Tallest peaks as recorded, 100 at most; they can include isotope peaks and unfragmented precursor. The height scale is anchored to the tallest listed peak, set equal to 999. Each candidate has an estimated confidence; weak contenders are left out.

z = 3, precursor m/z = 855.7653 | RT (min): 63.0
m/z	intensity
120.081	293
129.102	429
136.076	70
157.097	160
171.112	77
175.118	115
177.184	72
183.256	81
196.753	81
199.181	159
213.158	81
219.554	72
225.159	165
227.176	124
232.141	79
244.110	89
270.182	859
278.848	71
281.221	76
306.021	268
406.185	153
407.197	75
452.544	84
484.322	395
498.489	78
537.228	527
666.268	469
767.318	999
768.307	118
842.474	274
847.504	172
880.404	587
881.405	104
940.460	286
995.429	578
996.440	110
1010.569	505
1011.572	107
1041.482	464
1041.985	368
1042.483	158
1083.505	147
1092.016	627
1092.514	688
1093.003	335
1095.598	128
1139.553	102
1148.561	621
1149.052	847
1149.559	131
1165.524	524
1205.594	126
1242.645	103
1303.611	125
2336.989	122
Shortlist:
1. GVILTSDRPGVFSAGLDLTEMC[Propionamide]GR, probable
Modified residues: propionamide on C22
Formula: C109H181N31O36S2
Error: +0.5 ppm
Intensity explained: 69%
From protein: Enoyl-CoA delta isomerase 1, mitochondrial (ECI1, P42126)
Residues: 93-116
Species: Homo sapiens
Peak assignments: F immonium (120.081), a2 (129.102), b2 (157.097), GL internal (171.112), y1 (175.118), IL-CO internal (199.181), VI internal (213.158), IL internal (227.176), y2 (232.141), b3 (270.182), y3 (406.185), y4 (537.228), y5 (666.268), y6 (767.318), b8 (842.474), y7 (880.404), y7 isotope (881.405), y17++ (940.460), y8 (995.429), y8 isotope (996.440), y19++ (1041.482), y19++ isotope (1041.985), y19++ 2nd isotope (1042.483), y20-NH3++ (1083.505), y20++ (1092.016), y20++ isotope (1092.514), y21-H2O++ (1139.553), y21++ (1148.561), y10 (1165.524)

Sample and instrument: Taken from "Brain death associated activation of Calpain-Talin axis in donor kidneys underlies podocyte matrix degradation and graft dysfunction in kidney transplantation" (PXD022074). Sample origin: Homo sapiens. The study asks whether proteolytic degradation of podocyte cytoskeletal proteins in kidneys donated after brain death relates to post-transplant graft dysfunction. Pooled donor kidney biopsies from suboptimal and good outcome groups were separated by SDS-PAGE, and gel lanes were cut into slices for protein topography and migration analysis (PROTOMAP). Each pool was run in two aliquot lanes. Sample conditions: run type: fraction series; material: kidney cortex biopsy, pooled; fraction: gel slice 18. Digest: trypsin. MS instrument: Q Exactive HF.